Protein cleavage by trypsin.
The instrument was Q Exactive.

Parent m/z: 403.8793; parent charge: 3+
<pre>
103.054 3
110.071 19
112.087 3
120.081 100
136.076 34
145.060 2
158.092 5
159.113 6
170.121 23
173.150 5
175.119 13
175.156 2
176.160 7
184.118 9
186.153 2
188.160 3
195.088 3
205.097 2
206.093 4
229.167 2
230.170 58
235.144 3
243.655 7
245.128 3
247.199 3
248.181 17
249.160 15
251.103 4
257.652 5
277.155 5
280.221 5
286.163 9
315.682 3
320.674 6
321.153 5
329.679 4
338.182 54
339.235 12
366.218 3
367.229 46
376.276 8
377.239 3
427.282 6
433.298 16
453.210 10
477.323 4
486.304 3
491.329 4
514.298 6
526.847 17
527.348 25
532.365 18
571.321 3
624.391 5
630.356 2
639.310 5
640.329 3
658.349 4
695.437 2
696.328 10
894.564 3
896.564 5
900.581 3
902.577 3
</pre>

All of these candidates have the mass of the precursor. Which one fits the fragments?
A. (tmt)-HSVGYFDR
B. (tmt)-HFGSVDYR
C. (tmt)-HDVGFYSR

(tmt)-HFGSVDYR, candidate B. b and y ions matched to peaks: 3 for A, 13 for B and 3 for C.

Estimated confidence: 99%
Fragment assignments:
110.07: imm. H
112.09: imm. R-NH3
120.08: imm. F
136.08: imm. Y
145.06: int GS
158.09: y1-NH3+
175.12: y1+
184.12: b1++
205.10: int FG
230.17: cleaved tag
257.65: b2++
277.16: b3-H2O++
286.16: b3++
320.67: b4-H2O++
321.15: y2-NH3+
329.68: b4++
338.18: y2+
339.24: a1+
367.23: b1+
453.21: y3+
486.30: a2+
514.30: b2+
571.32: b3+
630.36: a4+
639.31: y5+
658.35: b4+
696.33: y6+